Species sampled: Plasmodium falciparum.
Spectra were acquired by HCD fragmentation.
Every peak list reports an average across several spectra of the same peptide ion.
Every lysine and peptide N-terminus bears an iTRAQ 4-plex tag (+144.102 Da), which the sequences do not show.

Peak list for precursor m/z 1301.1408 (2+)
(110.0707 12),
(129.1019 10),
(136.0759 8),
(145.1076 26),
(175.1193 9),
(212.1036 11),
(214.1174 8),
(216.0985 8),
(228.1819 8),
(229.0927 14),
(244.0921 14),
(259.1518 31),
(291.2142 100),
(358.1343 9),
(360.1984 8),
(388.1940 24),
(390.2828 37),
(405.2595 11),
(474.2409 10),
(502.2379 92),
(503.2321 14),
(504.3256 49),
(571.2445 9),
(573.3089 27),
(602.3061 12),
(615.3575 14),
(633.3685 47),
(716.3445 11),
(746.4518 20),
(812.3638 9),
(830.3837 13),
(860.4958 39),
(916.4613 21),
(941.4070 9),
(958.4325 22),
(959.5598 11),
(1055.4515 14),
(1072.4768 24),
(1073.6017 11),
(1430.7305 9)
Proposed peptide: NENVNNENVNNENVNIENVK 99%
Modifications: only the fixed ones
Calculated mass: 2600.2670 Da
Order not shown by the fragments: V4-E7, N10-E12
Matched peaks: y1 (291.2142), b3 (502.2379), y3 (504.3256), y4 (633.3685), y6 (860.4958), y2 (390.2828), b1 (259.1518), cleaved tag (145.1076), b8 (1072.4768), b2 (388.1940), b7 (958.4325), y5 (746.4518), internal EN (244.0921), y4-H2O (615.3575), b8-NH3 (1055.4515), internal NN (229.0927), y7 (959.5598), y8 (1073.6017), a3 (474.2409), b6-NH3 (812.3638), y11 (1430.7305), b7-NH3 (941.4070), internal NNE (358.1343), internal EN-CO (216.0985), a2 (360.1984), internal NV (214.1174)